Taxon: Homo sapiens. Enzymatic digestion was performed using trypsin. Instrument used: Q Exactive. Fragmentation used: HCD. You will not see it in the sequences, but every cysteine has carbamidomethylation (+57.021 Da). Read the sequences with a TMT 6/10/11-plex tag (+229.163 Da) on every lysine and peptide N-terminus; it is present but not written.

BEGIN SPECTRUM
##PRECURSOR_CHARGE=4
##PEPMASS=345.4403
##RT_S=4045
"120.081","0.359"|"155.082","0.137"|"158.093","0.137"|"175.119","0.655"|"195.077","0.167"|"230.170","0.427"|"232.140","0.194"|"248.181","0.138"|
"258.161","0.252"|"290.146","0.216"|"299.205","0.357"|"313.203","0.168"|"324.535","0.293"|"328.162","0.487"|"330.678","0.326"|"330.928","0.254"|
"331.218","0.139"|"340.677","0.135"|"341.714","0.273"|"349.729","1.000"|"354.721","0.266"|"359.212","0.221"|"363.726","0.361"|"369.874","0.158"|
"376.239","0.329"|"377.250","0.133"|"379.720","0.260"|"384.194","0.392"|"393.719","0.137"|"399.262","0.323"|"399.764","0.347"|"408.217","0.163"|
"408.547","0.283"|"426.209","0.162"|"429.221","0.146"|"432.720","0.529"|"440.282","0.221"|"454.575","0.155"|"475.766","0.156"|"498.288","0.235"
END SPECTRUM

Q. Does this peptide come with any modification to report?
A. No, none to report.

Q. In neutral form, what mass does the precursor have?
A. The neutral mass is 1377.732 Da, from (m/z − 1.00728) × 4.

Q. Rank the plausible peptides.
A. ERPSSFRDR [0.99]

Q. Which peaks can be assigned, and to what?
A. y1 175.12 | y2 290.15 | y5^2+ 340.68 | y6^2+ 384.19 | y7^2+ 432.72 | b1 359.21 | b2^2+ 258.16 | b5^2+ 393.72 | y1-17 158.09 | y3-17 429.22 | b2-17 498.29 | a1 331.22 | Imm-F 120.08 | cleaved tag 230.17

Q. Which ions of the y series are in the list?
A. y1, y2, y5, y6 and y7.

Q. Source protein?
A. Arginine/serine-rich protein PNISR (PNISR, Q8TF01), residues 200 to 208.

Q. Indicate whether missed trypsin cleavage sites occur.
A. Yes: after R7 (1 in all).